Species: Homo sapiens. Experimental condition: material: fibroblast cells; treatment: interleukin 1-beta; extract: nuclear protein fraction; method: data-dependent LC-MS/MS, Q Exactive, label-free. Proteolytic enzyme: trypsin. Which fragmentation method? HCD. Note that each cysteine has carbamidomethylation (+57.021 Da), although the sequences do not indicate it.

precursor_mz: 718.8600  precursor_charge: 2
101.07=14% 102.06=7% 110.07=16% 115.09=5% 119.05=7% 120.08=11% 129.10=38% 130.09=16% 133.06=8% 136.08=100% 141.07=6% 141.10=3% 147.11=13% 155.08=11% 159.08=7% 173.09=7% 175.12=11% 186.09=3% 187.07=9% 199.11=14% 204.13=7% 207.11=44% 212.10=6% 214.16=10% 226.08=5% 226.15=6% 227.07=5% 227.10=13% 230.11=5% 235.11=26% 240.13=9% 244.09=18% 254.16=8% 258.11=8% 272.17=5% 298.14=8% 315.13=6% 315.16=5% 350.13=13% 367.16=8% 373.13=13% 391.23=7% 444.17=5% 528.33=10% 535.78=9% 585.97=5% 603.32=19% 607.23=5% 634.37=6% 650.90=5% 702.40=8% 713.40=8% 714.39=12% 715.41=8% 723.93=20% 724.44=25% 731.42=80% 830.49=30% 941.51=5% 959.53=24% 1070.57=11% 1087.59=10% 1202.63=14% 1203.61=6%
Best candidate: YADQEVPRSPFK
ID confidence: high
Next best: none
Modified residues: none | Elemental formula: C65H97N17O20 | Monoisotopic mass: 1435.7096 Da | Precursor error: -2.9 ppm | Explained intensity: 64% | Backbone bonds with an ion: 8 of 11 | From protein: Filamin-C (FLNC, Q14315) | Residues: 1519-1530 | Order taken from the database: Y1-A2, R8-S9, P10-F11
Peak assignments:
101.07=14%[imm Q] 102.06=7%[imm E] 110.07=16%[unassigned] 115.09=5%[unassigned] 119.05=7%[unassigned] 120.08=11%[imm F] 129.10=38%[y1-H2O+] 130.09=16%[y1-NH3+] 133.06=8%[unassigned] 136.08=100%[imm Y] 141.07=6%[unassigned] 141.10=3%[unassigned] 147.11=13%[y1+] 155.08=11%[unassigned] 159.08=7%[internal AD-CO] 173.09=7%[unassigned] 175.12=11%[unassigned] 186.09=3%[unassigned] 187.07=9%[internal AD] 199.11=14%[unassigned] 204.13=7%[unassigned] 207.11=44%[a2+] 212.10=6%[unassigned] 214.16=10%[unassigned] 226.08=5%[unassigned] 226.15=6%[unassigned] 227.07=5%[unassigned] 227.10=13%[unassigned] 230.11=5%[internal QE-CO] 235.11=26%[b2+] 240.13=9%[unassigned] 244.09=18%[internal DQ] 254.16=8%[internal PR] 258.11=8%[internal QE] 272.17=5%[unassigned] 298.14=8%[unassigned] 315.13=6%[internal ADQ] 315.16=5%[unassigned] 350.13=13%[b3+] 367.16=8%[unassigned] 373.13=13%[internal DQE] 391.23=7%[y3+] 444.17=5%[internal ADQE] 528.33=10%[unassigned] 535.78=9%[y9-NH3++] 585.97=5%[unassigned] 603.32=19%[unassigned] 607.23=5%[b5+] 634.37=6%[y5+] 650.90=5%[unassigned] 702.40=8%[unassigned] 713.40=8%[y6-H2O+] 714.39=12%[y6-NH3+] 715.41=8%[unassigned] 723.93=20%[unassigned] 724.44=25%[unassigned] 731.42=80%[y6+] 830.49=30%[y7+] 941.51=5%[y8-H2O+] 959.53=24%[y8+] 1070.57=11%[unassigned] 1087.59=10%[y9+] 1202.63=14%[unassigned] 1203.61=6%[unassigned]